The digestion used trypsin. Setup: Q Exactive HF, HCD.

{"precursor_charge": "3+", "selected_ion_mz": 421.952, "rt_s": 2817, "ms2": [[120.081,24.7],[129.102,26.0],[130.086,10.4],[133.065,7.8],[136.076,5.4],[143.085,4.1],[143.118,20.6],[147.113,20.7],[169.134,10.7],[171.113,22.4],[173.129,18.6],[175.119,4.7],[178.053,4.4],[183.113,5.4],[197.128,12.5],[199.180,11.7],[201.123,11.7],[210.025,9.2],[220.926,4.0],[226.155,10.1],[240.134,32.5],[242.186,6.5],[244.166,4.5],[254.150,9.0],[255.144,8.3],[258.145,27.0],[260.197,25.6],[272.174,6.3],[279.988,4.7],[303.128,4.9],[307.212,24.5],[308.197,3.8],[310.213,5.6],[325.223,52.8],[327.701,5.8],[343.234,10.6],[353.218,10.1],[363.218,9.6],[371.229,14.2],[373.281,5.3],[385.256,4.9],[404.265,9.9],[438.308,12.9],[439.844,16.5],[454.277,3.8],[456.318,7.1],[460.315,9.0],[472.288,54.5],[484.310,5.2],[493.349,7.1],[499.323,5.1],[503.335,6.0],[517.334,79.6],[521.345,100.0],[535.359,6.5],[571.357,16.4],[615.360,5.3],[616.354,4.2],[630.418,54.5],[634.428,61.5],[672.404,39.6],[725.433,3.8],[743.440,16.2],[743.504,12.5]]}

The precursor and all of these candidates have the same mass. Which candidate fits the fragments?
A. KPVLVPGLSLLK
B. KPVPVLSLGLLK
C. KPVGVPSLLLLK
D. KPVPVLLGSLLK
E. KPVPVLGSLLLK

D - KPVPVLLGSLLK.

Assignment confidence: firm, 99%
Ion assignments:
mz,ion
129.102,y1-H2O
130.086,y1-NH3
147.113,y1
169.134,int(PV-CO)
173.129,int(SL-CO)
183.113,int(SL-H2O)
197.128,int(PV)
201.123,int(SL)
226.155,b2
240.134,int(LGS-H2O)
242.186,y2-H2O
258.145,int(LGS)
260.197,y2
307.212,b3-H2O
308.197,b3-NH3
310.213,int(PVL)
325.223,b3
373.281,y3
404.265,b4-H2O
460.315,y4
493.349,a5
499.323,y5-H2O
503.335,b5-H2O
517.334,y5
521.345,b5
630.418,y6
634.428,b6
743.504,y7
Probable co-eluting peptide: VATVSLPR [z=2] - b2 171.113, y1 175.119, y2 272.174, b4 371.229, y3 385.256, y4 472.288, y5 571.357, y6 672.404, y7 743.440